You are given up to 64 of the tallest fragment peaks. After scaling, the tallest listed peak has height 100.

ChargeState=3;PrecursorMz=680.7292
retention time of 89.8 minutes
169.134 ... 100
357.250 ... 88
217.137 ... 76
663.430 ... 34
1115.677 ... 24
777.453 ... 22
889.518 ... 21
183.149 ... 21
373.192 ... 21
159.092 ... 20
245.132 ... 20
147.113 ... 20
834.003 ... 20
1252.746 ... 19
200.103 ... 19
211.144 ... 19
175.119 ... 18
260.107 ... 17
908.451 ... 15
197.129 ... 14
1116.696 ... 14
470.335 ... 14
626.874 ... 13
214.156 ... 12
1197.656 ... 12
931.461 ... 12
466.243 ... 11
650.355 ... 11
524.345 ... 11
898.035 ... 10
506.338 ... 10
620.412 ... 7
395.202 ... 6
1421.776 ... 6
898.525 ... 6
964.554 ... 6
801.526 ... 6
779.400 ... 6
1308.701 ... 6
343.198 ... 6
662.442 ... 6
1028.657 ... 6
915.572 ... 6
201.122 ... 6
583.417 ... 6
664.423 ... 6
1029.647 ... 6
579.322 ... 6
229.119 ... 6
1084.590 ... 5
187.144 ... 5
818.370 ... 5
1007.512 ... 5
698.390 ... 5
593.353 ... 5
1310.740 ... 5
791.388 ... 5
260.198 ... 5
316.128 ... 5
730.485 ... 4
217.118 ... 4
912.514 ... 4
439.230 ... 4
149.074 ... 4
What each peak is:
147.113: y1 +K
260.198: y2 +I
357.250: y3 +P
470.335: y4 +L
583.417: y5 +L
730.485: y6 +F
801.526: y7 +A
915.572: y8 +N
1028.657: y9 +L
1115.677: y10 +S
1252.746: y11 +H
626.874: y11(2+)
777.453: y14(2+) +TSL
834.003: y15(2+) +I
898.035: y16(2+) +Q
245.132: b2 +LM
373.192: b3 +Q
898.525: y8-NH3
889.518: y16-NH3(2+)
217.137: a2
183.149: internal LP-CO
201.122: internal SL
211.144: internal LP
260.107: internal MQ
343.198: internal QIT
439.230: internal TSLH
Possible peptides:
#1 LMQITSLHSLNAFLLPIK with an M+1 precursor | 90%
Explained intensity: 52% | Bonds covered: 14 of 17 | Measured neutral mass: 2039.166 Da (M+1 peak) | Order taken from the database: L1-M2, T5-L7

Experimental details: The sample comes from Homo sapiens. The sample: material: lung tissue; clinical group: lung adenocarcinoma tumor; method: nanoLC-MS/MS, Q Exactive Plus, data-dependent, label-free. Digestion: trypsin. Fragmentation used: HCD.